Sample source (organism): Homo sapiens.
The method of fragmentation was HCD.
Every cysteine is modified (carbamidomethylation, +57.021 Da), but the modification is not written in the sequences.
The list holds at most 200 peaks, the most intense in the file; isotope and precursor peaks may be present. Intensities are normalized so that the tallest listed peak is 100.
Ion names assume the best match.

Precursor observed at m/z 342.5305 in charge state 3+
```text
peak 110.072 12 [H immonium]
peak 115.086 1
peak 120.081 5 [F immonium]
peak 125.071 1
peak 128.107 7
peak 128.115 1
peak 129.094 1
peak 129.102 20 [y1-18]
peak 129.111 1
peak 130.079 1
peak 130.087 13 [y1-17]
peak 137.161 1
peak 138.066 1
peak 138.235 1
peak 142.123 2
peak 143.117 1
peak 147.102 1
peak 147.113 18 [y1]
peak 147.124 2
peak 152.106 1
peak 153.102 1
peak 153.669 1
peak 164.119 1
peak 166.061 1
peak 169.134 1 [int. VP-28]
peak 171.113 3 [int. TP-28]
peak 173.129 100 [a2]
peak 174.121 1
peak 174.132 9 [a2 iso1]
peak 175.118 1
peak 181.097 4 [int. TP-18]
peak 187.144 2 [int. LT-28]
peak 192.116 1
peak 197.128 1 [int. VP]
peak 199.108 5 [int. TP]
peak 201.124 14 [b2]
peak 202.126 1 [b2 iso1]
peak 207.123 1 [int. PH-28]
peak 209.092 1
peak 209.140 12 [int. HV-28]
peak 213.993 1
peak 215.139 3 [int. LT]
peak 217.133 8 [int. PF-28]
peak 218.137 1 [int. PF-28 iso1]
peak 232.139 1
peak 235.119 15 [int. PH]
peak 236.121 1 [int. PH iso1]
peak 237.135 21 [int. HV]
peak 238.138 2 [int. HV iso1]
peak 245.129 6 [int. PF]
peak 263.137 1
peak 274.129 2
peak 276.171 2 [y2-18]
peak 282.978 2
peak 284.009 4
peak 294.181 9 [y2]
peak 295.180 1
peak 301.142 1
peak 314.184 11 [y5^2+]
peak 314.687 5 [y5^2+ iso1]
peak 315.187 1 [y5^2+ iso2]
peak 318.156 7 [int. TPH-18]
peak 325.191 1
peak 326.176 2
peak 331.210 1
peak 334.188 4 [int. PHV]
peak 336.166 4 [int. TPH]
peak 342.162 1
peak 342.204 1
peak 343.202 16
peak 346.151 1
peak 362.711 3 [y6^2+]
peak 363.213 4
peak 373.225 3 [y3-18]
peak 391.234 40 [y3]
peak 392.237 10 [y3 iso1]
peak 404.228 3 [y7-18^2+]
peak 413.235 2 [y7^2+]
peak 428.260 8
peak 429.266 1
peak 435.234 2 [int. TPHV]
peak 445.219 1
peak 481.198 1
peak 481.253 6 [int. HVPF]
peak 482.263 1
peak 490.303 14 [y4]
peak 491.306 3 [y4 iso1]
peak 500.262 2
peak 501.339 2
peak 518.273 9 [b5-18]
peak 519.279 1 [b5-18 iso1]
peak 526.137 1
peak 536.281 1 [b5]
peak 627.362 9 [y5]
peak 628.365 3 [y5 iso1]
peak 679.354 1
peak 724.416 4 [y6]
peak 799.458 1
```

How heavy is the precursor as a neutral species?
1024.570 Da, found by subtracting 1.00728 from the m/z and multiplying the difference by 3.

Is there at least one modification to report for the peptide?
None.

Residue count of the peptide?
Its length is 9 residues.

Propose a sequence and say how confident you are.
SLTPHVPFK - 0.99